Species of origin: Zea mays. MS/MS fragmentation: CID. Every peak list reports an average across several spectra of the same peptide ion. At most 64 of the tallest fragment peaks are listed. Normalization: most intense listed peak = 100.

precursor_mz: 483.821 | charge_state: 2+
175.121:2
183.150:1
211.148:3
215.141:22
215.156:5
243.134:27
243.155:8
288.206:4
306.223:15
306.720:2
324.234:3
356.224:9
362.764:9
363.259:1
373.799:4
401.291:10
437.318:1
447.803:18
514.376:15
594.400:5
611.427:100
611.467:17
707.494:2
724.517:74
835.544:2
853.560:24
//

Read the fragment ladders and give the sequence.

The precursor appears at m/z 483.821 with charge 2+; its neutral mass is 965.627 Da.

Reading the y ions from the C-terminus, with water plus a proton (19.018) as the start:
y1 175.121: +156.103 = R
y2 288.206: +113.085 = L/I
y3 401.291: +113.085 = L/I
y4 514.376: +113.085 = L/I
y5 611.427: +97.051 = P
y6 724.517: +113.090 = L/I
y7 853.560: +129.043 = E
Beyond the last y ion, up to the whole peptide (MH+): 113.07 = L/I

b ions, from the N-terminus, starting at a proton (1.007):
b2 243.134: +242.127 = a gap that could be E + L/I, or K + N
b3 356.224: +113.090 = L/I

Matched peptide: LELPLLLR. Calculated mass: 965.627 Da. The steps do not tell L from I, so the letters chosen there are not shown by the ladders.

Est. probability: 0.99
Peak annotations: 175.121 y1, 183.150 internal LP-CO, 211.148 internal LP, 215.141 a2, 243.134 b2, 288.206 y2, 306.223 y5^2, 306.720 y5^2 13C, 324.234 internal LPL, 356.224 b3, 362.764 y6^2, 363.259 y6^2 13C, 401.291 y3, 437.318 internal LPLL, 514.376 y4, 594.400 y5-NH3, 611.427 y5, 707.494 y6-NH3, 724.517 y6, 835.544 y7-H2O, 853.560 y7